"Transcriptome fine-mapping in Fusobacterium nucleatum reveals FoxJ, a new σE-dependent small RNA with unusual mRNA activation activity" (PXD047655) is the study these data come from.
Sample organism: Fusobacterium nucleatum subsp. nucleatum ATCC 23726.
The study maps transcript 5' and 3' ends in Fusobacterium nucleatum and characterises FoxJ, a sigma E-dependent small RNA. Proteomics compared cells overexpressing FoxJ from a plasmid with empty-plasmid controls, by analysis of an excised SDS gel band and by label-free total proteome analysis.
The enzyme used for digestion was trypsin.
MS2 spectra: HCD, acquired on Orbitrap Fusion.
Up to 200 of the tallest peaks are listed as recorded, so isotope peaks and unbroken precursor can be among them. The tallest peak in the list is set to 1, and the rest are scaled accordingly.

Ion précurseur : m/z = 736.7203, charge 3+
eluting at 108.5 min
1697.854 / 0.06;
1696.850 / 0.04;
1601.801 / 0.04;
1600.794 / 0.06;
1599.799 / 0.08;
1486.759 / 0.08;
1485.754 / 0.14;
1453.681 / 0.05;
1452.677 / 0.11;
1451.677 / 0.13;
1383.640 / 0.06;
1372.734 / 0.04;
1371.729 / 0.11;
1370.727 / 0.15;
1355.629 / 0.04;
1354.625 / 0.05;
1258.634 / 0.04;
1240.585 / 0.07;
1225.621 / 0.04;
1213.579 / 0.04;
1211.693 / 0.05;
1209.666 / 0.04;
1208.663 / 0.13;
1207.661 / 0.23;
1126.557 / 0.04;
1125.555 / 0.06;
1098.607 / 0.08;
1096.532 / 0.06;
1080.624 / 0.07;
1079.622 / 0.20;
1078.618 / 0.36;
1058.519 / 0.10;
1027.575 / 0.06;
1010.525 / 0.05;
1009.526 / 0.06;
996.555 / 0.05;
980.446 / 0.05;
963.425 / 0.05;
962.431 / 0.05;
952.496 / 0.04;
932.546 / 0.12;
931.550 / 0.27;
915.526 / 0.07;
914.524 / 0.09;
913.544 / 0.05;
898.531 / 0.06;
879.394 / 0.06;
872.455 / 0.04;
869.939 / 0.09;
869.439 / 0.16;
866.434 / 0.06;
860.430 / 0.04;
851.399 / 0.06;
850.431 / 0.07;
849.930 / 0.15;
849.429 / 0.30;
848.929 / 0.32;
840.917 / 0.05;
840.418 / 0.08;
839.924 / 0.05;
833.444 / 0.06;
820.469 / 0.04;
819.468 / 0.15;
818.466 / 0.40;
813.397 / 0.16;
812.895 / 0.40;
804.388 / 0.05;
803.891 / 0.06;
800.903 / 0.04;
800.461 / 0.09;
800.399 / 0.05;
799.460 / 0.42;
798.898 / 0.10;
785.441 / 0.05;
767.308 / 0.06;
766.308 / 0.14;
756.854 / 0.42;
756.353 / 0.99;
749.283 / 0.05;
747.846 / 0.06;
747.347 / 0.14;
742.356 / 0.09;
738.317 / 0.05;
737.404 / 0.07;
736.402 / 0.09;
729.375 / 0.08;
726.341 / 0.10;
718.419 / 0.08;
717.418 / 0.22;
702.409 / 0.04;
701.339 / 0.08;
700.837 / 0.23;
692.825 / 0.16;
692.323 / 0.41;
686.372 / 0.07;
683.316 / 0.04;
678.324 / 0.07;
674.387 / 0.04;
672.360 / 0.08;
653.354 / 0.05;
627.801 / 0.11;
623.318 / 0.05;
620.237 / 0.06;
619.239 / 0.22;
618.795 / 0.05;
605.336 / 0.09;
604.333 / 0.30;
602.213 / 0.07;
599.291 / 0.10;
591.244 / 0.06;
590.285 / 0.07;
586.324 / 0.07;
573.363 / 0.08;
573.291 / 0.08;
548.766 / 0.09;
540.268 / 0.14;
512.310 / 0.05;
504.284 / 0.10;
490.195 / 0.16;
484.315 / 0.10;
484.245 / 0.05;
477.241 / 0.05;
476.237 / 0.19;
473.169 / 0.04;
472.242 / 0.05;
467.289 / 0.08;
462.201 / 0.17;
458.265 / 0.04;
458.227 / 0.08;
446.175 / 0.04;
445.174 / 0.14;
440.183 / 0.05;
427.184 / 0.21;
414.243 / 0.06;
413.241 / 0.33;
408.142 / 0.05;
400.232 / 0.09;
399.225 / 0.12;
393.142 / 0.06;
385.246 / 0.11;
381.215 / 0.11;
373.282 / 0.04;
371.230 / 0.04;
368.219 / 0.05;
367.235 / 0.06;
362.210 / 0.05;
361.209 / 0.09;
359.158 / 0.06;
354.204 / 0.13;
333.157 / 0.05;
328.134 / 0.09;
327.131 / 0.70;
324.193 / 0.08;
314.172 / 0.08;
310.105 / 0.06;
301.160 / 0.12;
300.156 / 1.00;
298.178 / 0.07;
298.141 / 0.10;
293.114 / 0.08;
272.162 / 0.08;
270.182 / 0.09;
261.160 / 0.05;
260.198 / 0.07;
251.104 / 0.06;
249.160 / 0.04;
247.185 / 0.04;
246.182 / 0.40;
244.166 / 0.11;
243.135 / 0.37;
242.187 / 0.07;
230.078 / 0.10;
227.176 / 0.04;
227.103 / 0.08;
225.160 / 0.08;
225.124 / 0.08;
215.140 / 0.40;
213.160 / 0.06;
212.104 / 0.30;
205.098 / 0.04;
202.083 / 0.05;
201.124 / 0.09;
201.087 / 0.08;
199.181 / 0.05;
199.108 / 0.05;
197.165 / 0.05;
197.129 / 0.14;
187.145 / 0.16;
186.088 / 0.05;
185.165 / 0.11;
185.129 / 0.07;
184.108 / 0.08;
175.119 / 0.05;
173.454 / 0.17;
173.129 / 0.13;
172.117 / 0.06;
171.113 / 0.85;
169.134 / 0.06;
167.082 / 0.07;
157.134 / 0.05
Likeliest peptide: GLELVPNDYEFLTLKDDVK
How sure: 99%
Modified residues: none; Chemical formula: C101H158N22O33; Calculated mass: 2207.1362 Da; Mass error: +1.3 ppm; Backbone bonds with an ion: 16 of 18; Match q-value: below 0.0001; Taxon: Fusobacterium nucleatum; Neutral mass: 2207.139 Da; Residues the ladder does not order: G1-L2, V18-K19
Fragment annotation: 300.156: b3, 171.113: b2, 327.131: internal PND, 818.466: y7, 246.182: y2, 1078.618: y9, 413.241: b4, 848.929: y14^2, 849.429: y14^2 iso1, 604.333: y5, 931.550: y8, 1207.661: y10, 717.418: y6, 619.239: internal PNDYE, 1079.622: y9 iso1, 476.237: y4, 490.195: internal PNDY, 849.930: y14^2 iso2, 1370.727: y11, 819.468: y7 iso1, 766.308: internal PNDYEF, 1485.754: y12, 1208.663: y10 iso1, 932.546: y8 iso1, 301.160: b3 iso1, 385.246: a4, 1371.729: y11 iso1, 484.315: a5, 361.209: y3, 605.336: y5 iso1, 914.524: y8-NH3, 328.134: internal PND iso1, 718.419: y6 iso1, 458.227: y4-H2O, 1599.799: y13, 272.162: a3, 1486.759: y12 iso1, 840.418: y14-NH3^2, 850.431: y14^2 iso3, 586.324: y5-H2O, 915.526: y8-NH3 iso1, 1080.624: y9 iso2, 393.142: internal NDY, 1600.794: y13 iso1, 767.308: internal PNDYEF iso1, 359.158: internal KDD, 414.243: b4 iso1, 620.237: internal PNDYE iso1, 172.117: b2 iso1, 1697.854: y14 iso1, 440.183: internal YEF, 913.544: y8-H2O, 472.242: internal LKDD, 477.241: y4 iso1, 408.142: internal DYE, 362.210: internal FLT, 512.310: b5, 839.924: y14-H2O^2, 800.399: y13^2, 840.917: y14-NH3^2 iso1, 1696.850: y14, 800.903: y13^2 iso1, 1209.666: y10 iso2, 458.265: internal TLKD, 820.469: y7 iso2, 247.185: y2 iso1, 1372.734: y11 iso2, 1601.801: y13 iso2